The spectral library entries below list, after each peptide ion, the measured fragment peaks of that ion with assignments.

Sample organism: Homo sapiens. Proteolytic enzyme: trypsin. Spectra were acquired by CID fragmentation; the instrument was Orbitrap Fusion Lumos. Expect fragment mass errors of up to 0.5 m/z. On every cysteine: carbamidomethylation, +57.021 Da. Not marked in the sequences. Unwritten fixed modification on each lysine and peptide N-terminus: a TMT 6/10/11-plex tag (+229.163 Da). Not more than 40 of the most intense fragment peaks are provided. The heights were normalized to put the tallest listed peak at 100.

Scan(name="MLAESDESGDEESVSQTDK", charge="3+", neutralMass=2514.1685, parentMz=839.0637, Mz=[376.3,474.4,491.3,545.4,592.4,674.4,688.4,697.4,702.6,720.5,753.0,761.7,787.5,789.5,790.4,796.4,800.5,805.4,807.4,808.6,817.3,821.2,827.2,846.0,854.9,876.5,889.4,898.5,906.6,993.5,1004.1,1005.6,1013.1,1092.6,1149.6,1264.7,1393.7,1522.7,1591.7,1708.8], h=[11,7,25,7,33,15,5,10,8,14,8,19,6,26,5,21,6,11,100,6,5,10,15,23,5,6,7,17,6,9,6,24,52,9,5,10,6,8,8,12], ann=["y1","b2","y2","b3","y3","b4","b11-H2O^2","b11^2","y4-H2O","y4","b12-H2O^2","","","y5-H2O","","b13-H2O^2","","b13^2","y5","y5 13C","","","","b14-H2O^2","b14^2","b6","","b15^2","y6","y7","b17-H2O^2","b7","b17^2","b8","b9","b10","b11","b12","b13-H2O","b14"])
Match probability: 99%